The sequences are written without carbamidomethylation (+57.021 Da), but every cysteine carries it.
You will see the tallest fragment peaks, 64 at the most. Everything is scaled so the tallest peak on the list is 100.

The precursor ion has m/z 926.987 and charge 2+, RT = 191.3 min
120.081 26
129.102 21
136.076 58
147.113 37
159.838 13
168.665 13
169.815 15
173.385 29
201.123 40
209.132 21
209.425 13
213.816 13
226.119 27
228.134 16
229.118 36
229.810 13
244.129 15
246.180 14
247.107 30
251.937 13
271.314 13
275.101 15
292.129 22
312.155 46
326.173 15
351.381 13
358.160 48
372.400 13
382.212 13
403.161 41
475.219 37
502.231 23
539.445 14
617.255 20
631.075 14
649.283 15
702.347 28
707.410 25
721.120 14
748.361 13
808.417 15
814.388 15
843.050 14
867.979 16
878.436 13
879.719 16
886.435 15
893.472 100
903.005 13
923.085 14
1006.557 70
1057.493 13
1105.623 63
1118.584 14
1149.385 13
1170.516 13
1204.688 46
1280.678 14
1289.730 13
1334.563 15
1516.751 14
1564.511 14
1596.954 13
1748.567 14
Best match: DLT(fo)YQVVLGEYNLAVK
ID confidence: 0.55
Neutral mass: 1851.959 Da
Ion assignments: 129.102 y(1)-H2O, 136.076 immonium Y, 147.113 y(1), 201.123 a(2), 229.118 b(2), 246.180 y(2), 358.160 b(3), 649.283 b(5), 707.410 y(6), 893.472 y(8), 1006.557 y(9), 1105.623 y(10), 1204.688 y(11)

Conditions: Recorded for this sample: organism: human gut microbiota; material: fecal microbes (stool). Digestion was done with trypsin. These are HCD spectra acquired on Orbitrap Fusion.